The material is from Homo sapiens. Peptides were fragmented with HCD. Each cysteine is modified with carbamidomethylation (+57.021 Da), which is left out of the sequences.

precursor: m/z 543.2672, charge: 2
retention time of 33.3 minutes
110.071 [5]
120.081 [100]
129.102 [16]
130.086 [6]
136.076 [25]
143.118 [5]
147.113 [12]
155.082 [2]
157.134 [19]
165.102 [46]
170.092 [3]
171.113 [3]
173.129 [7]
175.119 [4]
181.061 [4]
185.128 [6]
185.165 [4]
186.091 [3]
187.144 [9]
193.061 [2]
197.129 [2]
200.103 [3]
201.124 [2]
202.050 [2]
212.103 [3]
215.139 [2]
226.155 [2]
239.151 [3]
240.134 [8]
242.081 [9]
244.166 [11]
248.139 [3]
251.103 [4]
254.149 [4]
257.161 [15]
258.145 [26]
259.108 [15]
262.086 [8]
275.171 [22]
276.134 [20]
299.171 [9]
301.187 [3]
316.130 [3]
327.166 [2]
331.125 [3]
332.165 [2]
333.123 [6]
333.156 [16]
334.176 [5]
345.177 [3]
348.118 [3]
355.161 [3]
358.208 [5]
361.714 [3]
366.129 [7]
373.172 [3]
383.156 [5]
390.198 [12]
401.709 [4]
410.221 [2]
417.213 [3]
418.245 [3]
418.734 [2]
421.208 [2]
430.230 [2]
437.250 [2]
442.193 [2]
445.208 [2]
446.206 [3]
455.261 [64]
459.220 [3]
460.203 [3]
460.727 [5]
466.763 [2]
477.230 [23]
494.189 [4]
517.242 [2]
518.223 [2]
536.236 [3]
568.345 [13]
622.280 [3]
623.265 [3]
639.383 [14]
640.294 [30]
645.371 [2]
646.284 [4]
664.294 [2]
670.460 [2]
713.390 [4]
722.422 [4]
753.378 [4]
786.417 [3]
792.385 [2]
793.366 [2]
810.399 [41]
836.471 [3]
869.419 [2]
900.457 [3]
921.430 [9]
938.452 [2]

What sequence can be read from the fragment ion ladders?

Since the precursor at m/z 543.2672 has charge 2+, its neutral mass is 1084.520 Da.

y series read C-terminus first; origin at water plus a proton (19.018):
y1 147.113: +128.095 = K
y2 275.171: +128.058 = Q
y3 390.198: +115.027 = D
y4 477.230: +87.032 = S
y5 640.294: +163.064 = Y
y6 753.378: +113.084 = L/I
y7 810.399: +57.021 = G
y8 938.452: +128.053 = Q
What remains between the final y ion and the whole peptide (MH+)? 147.08 = F

The b series goes from the N-terminus, and its starting value is a proton (1.007):
b2 276.134: +275.127 = a gap (could be F + Q, or K + M(+15.99), in either order)
b3 333.156: +57.022 = G

The peptide that matches is FQGIYSDQK, with a calculated mass of 1084.519 Da. The steps do not tell L from I, so the letters chosen there are not shown by the ladders.

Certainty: 0.99
Labelled peaks: 120.081: F immonium, 129.102: y1-H2O, 130.086: y1-NH3, 136.076: Y immonium, 143.118: int(GI-CO), 147.113: y1, 171.113: int(GI), 248.139: a2, 251.103: int(YS), 257.161: y2-H2O, 258.145: y2-NH3, 259.108: b2-NH3, 275.171: y2, 276.134: b2, 299.171: int(QGI), 316.130: b3-NH3, 331.125: int(SDQ), 333.156: b3, 334.176: int(GIY), 348.118: int(YSD-H2O), 366.129: int(YSD), 373.172: y3-NH3, 390.198: y3, 421.208: int(GIYS), 459.220: y4-H2O, 460.203: y4-NH3, 460.727: y8-H2O++, 477.230: y4, 494.189: int(YSDQ), 622.280: y5-H2O, 623.265: y5-NH3, 640.294: y5, 753.378: y6, 792.385: y7-H2O, 810.399: y7, 921.430: y8-NH3, 938.452: y8